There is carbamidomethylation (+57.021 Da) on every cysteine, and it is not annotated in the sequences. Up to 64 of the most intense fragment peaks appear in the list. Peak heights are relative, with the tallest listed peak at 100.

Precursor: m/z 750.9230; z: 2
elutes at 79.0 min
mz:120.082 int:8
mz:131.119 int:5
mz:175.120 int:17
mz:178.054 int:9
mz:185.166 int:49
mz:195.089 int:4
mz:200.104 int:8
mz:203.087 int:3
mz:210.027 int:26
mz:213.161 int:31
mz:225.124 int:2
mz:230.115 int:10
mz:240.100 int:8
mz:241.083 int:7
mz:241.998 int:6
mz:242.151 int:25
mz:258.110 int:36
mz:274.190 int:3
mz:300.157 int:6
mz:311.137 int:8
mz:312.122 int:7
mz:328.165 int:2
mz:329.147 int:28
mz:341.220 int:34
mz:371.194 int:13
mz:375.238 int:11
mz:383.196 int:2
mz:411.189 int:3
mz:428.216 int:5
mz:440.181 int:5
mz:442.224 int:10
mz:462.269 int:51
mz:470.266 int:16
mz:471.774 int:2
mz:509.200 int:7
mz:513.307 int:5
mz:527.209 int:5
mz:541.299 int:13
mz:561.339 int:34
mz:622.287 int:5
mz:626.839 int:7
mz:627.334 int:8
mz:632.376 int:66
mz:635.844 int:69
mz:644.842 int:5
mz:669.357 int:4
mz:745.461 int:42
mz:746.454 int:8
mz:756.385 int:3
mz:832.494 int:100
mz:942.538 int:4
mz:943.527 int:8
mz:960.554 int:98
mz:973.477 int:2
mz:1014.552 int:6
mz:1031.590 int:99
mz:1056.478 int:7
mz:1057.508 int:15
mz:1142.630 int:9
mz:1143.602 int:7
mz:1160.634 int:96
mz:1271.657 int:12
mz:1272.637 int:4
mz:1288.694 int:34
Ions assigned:
mz,ion
175.120,y1 +R
274.190,y2 +V
375.238,y3 +T
462.269,y4 +S
561.339,y5 +V
632.376,y6 +A
745.461,y7 +L
832.494,y8 +S
960.554,y9 +Q
1031.590,y10 +A
1160.634,y11 +E
1288.694,y12 +Q
213.161,b2 +VL
341.220,b3 +Q
470.266,b4 +E
541.299,b5 +A
669.357,b6 +Q
942.538,y9-H2O
943.527,y9-NH3
471.774,y9-H2O 2+
1142.630,y11-H2O
1143.602,y11-NH3
1271.657,y12-NH3
635.844,y12-H2O 2+
185.166,a2
513.307,a5
200.104,internal AQ
230.115,internal QE-CO
240.100,internal QE-H2O
242.151,internal LQ
258.110,internal QE
311.137,internal QEA-H2O
329.147,internal QEA
371.194,internal LQE
Candidate sequences:
1) VLQEAQSLAVSTVR, 99%
Modifications: none
Calculated mass: 1499.8308 Da
Precursor error: +0.5 ppm
Backbone bonds with an ion: 12 of 13
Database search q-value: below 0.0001
Observed mass: 1499.831 Da
Residues the ladder does not order: V1-L2

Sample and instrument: The digest was prepared with trypsin. The instrument was Q Exactive.